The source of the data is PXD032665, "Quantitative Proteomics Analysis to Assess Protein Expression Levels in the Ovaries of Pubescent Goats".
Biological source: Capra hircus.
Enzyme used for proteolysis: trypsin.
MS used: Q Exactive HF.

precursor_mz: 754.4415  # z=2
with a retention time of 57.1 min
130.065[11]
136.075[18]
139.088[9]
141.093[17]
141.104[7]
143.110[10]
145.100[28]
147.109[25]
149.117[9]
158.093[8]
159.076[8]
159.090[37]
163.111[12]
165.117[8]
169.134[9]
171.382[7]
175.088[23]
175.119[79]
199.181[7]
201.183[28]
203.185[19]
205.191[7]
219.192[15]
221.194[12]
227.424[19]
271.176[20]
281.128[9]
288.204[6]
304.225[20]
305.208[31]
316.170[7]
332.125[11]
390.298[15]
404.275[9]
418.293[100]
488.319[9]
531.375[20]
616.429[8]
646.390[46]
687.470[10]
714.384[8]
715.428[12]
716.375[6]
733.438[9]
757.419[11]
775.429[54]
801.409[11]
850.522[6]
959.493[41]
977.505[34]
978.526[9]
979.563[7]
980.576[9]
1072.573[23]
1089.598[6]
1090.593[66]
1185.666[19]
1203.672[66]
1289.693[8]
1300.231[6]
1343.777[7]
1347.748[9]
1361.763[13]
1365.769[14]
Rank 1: [iTRAQ8plex]-ILW[Oxidation]ESASLLR (90%)
Modified residues: an iTRAQ 8-plex tag on the N-terminus and oxidation on W3; Calculated mass: 1506.8713 Da; Cleavages seen: 7 of 9; Measured neutral mass: 1506.868 Da
Labelled peaks:
ion	m/z
y1-NH3	158.093
int(SA)	159.076
W immonium	159.090
y1	175.119
y2-NH3	271.176
y2	288.204
int(W[Oxidation]E)	332.125
a1	390.298
b1	418.293
y4	488.319
b2	531.375
y6	646.390
y7-H2O	757.419
y7	775.429
y8-H2O	959.493
y8	977.505
y9-H2O	1072.573
b7-H2O	1089.598
y9	1090.593